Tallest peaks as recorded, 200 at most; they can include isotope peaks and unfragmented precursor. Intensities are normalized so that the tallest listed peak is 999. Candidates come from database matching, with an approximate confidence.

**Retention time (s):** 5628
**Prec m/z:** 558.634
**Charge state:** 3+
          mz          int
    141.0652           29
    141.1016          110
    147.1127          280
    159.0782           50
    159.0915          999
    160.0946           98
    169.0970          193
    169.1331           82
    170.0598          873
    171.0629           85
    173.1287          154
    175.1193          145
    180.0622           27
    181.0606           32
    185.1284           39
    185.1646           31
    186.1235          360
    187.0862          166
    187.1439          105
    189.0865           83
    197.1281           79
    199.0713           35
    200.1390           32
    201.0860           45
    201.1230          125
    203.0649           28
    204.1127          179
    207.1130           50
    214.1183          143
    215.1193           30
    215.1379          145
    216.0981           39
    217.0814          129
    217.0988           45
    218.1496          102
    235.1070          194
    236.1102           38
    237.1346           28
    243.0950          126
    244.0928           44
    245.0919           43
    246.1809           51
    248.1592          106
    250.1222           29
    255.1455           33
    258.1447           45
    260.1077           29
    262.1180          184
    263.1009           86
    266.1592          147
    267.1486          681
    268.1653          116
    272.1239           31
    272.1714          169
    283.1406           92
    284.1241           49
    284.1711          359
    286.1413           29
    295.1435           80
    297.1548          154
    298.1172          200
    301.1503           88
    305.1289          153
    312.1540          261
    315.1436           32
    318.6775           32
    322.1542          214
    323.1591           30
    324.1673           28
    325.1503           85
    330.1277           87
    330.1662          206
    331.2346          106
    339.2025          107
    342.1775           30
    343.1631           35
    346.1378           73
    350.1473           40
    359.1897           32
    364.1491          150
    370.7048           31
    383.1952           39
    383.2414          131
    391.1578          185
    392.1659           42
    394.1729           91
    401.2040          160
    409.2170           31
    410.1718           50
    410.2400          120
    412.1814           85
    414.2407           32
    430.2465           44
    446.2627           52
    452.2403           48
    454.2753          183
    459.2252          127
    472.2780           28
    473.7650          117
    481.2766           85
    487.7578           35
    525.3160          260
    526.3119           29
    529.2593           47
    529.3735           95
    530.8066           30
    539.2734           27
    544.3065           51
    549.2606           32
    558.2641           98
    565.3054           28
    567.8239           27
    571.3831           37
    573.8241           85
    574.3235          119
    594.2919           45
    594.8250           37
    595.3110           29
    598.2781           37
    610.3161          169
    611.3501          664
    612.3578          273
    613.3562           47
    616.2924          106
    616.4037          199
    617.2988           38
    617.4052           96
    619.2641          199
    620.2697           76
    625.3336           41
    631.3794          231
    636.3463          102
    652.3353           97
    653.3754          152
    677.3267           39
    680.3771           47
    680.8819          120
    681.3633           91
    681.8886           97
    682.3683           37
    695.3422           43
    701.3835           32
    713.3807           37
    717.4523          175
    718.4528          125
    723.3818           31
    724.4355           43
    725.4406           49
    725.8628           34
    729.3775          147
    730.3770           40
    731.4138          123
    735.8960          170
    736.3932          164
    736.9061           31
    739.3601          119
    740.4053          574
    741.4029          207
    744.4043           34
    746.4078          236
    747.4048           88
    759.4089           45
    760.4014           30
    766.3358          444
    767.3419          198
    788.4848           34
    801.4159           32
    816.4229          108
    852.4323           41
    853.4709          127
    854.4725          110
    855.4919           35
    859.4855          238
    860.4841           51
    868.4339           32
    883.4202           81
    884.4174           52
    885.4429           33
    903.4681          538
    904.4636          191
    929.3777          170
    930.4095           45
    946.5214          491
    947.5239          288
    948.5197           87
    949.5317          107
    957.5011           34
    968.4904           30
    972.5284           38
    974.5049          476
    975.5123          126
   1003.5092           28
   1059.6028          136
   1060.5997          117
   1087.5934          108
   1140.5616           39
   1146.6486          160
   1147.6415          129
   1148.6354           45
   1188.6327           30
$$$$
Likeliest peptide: WQGGVSLSLDK[Carbamidomethyl]DIAK (prob. 0.90)
Modifications: carbamidomethylation on K11 | Chemical formula: C74H120N20O24 | Calculated mass: 1672.8784 Da | Matched intensity: 23% | Backbone bonds with an ion: 12 of 14 | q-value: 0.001 | Taxon: Bdellovibrio bacteriovorus | Stretches of unproven order: G3-V5
Fragment matches:
ion	m/z
y1	147.11
immonium W	159.09
immonium W iso1	160.09
y2-H2O	200.14
y2-NH3	201.12
int. GGV	214.12
int. GGV iso1	215.12
y2	218.15
b2-NH3	298.12
int. GGVS	301.15
b2	315.14
y3	331.23
int. QGGV	342.18
y7^2	430.25
y4	446.26
y8^2	473.77
int. LDK[Carbamidomethyl]D	529.26
y10-NH3^2	565.31
y10^2	573.82
y10^2 iso1	574.32
y5	631.38
y13^2	680.38
y6-NH3	729.38
y6-NH3 iso1	730.38
y14-NH3^2	735.90
y14-NH3^2 iso1	736.39
y14^2	744.40
y6	746.41
y6 iso1	747.40
y7	859.49
y7 iso1	860.48
y8	946.52
y8 iso1	947.52
y8 iso2	948.52
y9	1059.60
y9 iso1	1060.60
y10	1146.65

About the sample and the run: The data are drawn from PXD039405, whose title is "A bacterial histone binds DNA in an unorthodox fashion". Sample details: organism: Bdellovibrio bacteriovorus; material: cells; extract: whole cell extract; method: Q Exactive, HCD, 120 min gradient. Peptides were produced with trypsin as the protease. Fragmentation method: HCD.